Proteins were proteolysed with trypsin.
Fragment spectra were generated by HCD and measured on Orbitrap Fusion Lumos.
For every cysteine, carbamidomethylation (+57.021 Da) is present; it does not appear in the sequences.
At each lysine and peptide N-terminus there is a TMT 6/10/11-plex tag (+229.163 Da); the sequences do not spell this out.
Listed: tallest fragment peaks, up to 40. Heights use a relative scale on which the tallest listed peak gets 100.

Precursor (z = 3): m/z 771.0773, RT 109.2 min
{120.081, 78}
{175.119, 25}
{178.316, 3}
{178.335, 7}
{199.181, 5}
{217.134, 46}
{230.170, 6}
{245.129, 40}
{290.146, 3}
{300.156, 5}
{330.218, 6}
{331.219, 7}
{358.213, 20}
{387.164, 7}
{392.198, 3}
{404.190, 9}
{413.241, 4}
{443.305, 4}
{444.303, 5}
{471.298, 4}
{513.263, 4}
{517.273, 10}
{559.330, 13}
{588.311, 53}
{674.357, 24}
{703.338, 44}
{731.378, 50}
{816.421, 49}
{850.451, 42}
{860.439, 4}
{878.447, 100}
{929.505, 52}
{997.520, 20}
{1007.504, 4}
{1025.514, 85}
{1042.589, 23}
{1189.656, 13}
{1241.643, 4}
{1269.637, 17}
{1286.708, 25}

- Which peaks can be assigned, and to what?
  y1+ +R at 175.119; y2+ +D at 290.146; y3+ +N at 404.190; y4+ +I at 517.273; y5+ +A at 588.311; y6+ +D at 703.338; y7+ +L at 816.421; y8+ +I at 929.505; y9+ +I at 1042.589; y10+ +F at 1189.656; y11+ +P at 1286.708; b1+ +T at 331.219; b2+ +L at 444.303; b3+ +D at 559.330; b4+ +D at 674.357; b5+ +G at 731.378; b6+ +F at 878.447; b7+ +F at 1025.514; b9+ +PF at 1269.637; y3-NH3+ at 387.164; b6-H2O+ at 860.439; b7-H2O+ at 1007.504; a6+ at 850.451; a7+ at 997.520; a9+ at 1241.643; FP-CO internal at 217.134; FP internal at 245.129; LDA internal at 300.156; PFI internal at 358.213; FFP internal at 392.198; ILDA internal at 413.241; PFII internal at 471.298; immonium F at 120.081; cleaved tag at 230.170

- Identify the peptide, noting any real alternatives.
  1. TLDDGFFPFIILDAINDR (confidence 0.99)

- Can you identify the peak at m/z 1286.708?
  m/z 1286.708: y11+, the last 11 residues (PFIILDAINDR), charge 1+.

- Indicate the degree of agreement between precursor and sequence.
  Calc. m/z 771.0772, error +0.1 ppm.

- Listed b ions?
  b1, b2, b3, b4, b5, b6, b7 and b9.

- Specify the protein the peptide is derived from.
  YLP motif-containing protein 1 (YLPM1, P49750), residues 1920 to 1937.